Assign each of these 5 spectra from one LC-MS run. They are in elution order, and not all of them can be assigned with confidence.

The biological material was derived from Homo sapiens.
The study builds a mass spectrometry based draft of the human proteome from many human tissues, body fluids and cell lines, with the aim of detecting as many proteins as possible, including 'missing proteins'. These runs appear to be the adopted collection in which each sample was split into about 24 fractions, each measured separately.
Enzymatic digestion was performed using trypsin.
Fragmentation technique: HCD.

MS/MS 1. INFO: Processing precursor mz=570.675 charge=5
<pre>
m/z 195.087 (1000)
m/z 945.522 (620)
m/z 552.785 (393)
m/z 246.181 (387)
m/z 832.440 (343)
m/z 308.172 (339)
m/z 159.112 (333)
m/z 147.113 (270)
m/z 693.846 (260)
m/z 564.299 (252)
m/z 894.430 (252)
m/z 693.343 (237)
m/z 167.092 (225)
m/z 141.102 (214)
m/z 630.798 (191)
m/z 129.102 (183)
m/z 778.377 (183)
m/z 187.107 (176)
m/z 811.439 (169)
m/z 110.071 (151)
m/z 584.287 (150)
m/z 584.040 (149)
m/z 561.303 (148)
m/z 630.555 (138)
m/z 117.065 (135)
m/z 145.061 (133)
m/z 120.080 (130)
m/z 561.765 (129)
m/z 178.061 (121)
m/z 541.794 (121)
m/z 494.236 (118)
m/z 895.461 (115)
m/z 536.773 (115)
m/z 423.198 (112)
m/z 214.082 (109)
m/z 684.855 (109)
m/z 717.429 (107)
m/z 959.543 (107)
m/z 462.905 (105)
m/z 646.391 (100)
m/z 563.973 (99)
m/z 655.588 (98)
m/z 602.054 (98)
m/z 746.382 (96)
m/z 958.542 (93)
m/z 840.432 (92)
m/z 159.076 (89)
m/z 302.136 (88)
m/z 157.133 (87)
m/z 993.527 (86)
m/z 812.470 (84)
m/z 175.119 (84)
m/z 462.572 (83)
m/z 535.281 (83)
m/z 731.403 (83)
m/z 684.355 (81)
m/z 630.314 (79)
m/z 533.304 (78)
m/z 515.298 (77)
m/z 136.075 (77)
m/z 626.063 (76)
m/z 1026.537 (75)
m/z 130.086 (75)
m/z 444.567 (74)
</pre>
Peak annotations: y(1) at 175.119, y(7) at 811.439, y(12)^2 at 693.343, b(2) at 145.061, b(3)-18 at 214.082, a(2) at 117.065, immonium H at 110.071, immonium F at 120.080, y(12)^2+i at 693.846
Ranking:
- GSSVDAPPRPC[Carbamidomethyl]HTTPDSQFGTEHVLR with an M+1 precursor (prob. 60%)
Observed mass: 2848.339 Da (M+1 peak)

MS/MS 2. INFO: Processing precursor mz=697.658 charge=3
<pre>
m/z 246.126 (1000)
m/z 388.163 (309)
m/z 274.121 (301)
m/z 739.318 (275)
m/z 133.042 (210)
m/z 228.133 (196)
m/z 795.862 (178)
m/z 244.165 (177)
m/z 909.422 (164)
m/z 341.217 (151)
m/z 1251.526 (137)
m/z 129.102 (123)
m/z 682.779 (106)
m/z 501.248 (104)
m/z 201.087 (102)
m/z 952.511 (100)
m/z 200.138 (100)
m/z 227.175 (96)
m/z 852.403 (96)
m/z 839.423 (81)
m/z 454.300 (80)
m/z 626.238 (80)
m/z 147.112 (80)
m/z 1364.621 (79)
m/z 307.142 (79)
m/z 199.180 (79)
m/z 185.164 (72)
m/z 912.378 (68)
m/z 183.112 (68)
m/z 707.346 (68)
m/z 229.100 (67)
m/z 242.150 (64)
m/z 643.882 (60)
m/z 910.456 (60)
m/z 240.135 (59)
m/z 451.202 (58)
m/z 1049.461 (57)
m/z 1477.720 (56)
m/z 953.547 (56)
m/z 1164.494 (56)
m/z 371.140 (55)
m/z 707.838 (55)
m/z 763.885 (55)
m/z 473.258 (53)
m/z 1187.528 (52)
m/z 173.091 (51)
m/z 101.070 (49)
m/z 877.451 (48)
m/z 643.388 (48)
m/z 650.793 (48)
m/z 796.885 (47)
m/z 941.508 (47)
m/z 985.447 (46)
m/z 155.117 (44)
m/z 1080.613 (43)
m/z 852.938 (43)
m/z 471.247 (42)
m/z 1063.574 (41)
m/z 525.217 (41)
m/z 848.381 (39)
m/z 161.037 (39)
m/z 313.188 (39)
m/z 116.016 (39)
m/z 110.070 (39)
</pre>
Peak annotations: y(1) at 147.112, y(2) at 307.142, y(11)^2 at 626.238, y(12)^2 at 682.779, y(13)^2 at 739.318, y(14)^2 at 795.862, y(15)^2 at 852.403, y(16)^2 at 909.422, b(2) at 274.121, b(3) at 388.163, b(4) at 501.248, y(1)-18 at 129.102, b(3)-17 at 371.140, a(1) at 133.042, a(2) at 246.126, internal LI-28 at 199.180, internal LN-28 at 200.138, internal LI at 227.175, internal LN at 228.133, internal LNL at 341.217, internal LNLI at 454.300, immonium Q at 101.070, immonium H at 110.070
Ranking:
- C[Carbamidomethyl]LNLILISDHGM[Oxidation]EQGSC[Carbamidomethyl]K (prob. 99%)
Bond coverage: 8 of 17
Observed mass: 2089.952 Da

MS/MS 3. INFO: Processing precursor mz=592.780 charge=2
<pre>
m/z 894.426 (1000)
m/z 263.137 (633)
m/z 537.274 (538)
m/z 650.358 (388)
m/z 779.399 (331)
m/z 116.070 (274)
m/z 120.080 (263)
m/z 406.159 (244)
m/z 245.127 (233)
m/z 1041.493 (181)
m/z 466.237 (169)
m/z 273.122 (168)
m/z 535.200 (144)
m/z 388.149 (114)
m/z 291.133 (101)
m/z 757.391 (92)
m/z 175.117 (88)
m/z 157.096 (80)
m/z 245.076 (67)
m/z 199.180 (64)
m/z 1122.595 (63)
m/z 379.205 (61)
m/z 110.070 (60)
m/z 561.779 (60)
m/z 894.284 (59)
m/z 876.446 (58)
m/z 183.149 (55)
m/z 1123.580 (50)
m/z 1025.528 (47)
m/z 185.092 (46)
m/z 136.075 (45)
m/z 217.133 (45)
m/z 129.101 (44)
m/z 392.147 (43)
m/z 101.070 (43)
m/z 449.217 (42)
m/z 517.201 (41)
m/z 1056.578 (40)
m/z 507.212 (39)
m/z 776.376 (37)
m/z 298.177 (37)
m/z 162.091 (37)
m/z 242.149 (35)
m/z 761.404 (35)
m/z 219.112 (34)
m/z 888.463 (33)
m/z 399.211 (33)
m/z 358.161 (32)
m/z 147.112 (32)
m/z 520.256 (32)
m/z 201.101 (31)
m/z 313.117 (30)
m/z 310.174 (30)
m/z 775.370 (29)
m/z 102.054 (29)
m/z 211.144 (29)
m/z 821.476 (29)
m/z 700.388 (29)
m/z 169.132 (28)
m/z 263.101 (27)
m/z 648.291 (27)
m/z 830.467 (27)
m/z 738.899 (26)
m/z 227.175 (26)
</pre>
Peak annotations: y(1) at 175.117, y(3) at 379.205, y(4) at 466.237, y(5) at 537.274, y(6) at 650.358, y(7) at 779.399, y(8) at 894.426, y(9) at 1041.493, b(2) at 291.133, b(3) at 406.159, b(4) at 535.200, b(2)-18 at 273.122, b(3)-18 at 388.149, a(1) at 116.070, a(2) at 263.137, internal DE at 245.076, internal FD at 263.101, internal DEI at 358.161, immonium E at 102.054, immonium F at 120.080
Ranking:
- [Acetyl]-TFDEIASGFR (prob. 99%)
Bond coverage: 8 of 9
Observed mass: 1183.545 Da

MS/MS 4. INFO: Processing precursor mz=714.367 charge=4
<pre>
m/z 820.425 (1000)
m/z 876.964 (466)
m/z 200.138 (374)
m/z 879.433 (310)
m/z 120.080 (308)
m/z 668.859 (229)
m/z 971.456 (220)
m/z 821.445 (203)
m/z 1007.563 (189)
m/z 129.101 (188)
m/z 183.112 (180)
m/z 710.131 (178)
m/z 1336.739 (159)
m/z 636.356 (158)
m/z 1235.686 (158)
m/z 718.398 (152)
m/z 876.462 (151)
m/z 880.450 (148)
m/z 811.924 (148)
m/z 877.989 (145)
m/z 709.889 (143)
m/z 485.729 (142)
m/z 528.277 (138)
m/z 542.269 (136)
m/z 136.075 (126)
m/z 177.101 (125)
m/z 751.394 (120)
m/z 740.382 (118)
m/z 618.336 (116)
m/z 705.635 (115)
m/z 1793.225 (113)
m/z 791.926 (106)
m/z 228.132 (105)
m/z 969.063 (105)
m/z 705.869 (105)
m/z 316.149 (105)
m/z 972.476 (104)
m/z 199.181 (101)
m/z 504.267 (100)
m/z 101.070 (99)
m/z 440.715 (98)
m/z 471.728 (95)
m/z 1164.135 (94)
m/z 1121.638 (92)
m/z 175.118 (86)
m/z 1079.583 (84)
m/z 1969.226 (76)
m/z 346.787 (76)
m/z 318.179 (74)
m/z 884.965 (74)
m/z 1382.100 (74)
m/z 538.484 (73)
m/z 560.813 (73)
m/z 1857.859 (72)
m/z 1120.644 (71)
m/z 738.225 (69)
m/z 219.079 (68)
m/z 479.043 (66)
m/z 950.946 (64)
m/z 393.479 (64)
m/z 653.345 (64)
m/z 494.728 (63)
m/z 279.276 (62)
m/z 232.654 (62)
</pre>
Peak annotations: y(1) at 175.118, y(5) at 636.356, y(7) at 879.433, y(8)^2 at 504.267, y(9)^2 at 560.813, y(11)^2 at 668.859, y(13)^2 at 791.926, y(13)^3 at 528.277, y(14)^2 at 820.425, y(15)^2 at 876.964, b(2) at 228.132, b(9)^2 at 494.728, y(14)-17^2 at 811.924, b(9)-18^2 at 485.729, b(10)-18^2 at 542.269, a(1) at 101.070, a(2) at 200.138, internal VTD at 316.149, internal LGF at 318.179, immonium F at 120.080, immonium Y at 136.075
Ranking:
- QVGNKTEC[Carbamidomethyl]ALLGFVTDLKQDYQAVR with an M+1 precursor (prob. 75%)
- QVGN[Deamidated]KTEC[Carbamidomethyl]ALLGFVTDLKQDYQAVR (prob. 10%)
The 1 Da shift has two readings: isotope or deamidation.
Observed mass: 2853.439 Da (M+1 peak)

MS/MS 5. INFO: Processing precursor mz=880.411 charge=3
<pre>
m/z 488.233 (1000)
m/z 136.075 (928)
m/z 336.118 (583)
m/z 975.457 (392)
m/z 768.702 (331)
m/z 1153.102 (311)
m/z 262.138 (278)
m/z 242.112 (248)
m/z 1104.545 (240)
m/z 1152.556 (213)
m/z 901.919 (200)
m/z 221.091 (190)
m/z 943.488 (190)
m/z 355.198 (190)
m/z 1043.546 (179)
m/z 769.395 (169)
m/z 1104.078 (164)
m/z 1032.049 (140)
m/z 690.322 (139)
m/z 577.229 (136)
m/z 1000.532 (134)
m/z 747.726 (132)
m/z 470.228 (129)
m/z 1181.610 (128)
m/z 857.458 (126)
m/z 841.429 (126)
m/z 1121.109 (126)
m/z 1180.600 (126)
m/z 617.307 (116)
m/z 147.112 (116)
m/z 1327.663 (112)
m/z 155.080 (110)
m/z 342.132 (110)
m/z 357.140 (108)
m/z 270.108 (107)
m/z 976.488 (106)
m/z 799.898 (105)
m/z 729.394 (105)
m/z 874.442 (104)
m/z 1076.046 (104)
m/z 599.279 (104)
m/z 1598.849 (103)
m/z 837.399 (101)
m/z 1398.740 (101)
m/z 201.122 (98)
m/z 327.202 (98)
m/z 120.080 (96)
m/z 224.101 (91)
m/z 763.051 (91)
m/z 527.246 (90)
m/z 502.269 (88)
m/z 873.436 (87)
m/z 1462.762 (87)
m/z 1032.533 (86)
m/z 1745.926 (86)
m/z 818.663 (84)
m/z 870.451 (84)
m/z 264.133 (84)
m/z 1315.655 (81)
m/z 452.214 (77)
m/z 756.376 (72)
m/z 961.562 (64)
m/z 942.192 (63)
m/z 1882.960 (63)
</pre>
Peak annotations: y(1) at 147.112, y(2) at 262.138, y(4) at 488.233, y(12)^2 at 756.376, y(13)^2 at 799.898, y(14)^2 at 873.436, y(15)^2 at 901.919, y(16)^2 at 975.457, y(20)^2 at 1152.556, y(20)^3 at 768.702, b(2) at 221.091, b(3) at 336.118, b(6) at 577.229, b(7) at 690.322, y(4)-18 at 470.228, y(5)-17 at 599.279, internal PG at 155.080, internal SL at 201.122, internal PGS-18 at 224.101, internal PGS at 242.112, internal GDP at 270.108, internal PGSL at 355.198, internal DPGS at 357.140, immonium F at 120.080, immonium Y at 136.075
Ranking:
- YGDPGSLFGFSLAM[Oxidation]HWQLQPEDK (prob. 99%)
Bond coverage: 11 of 22
Observed mass: 2638.211 Da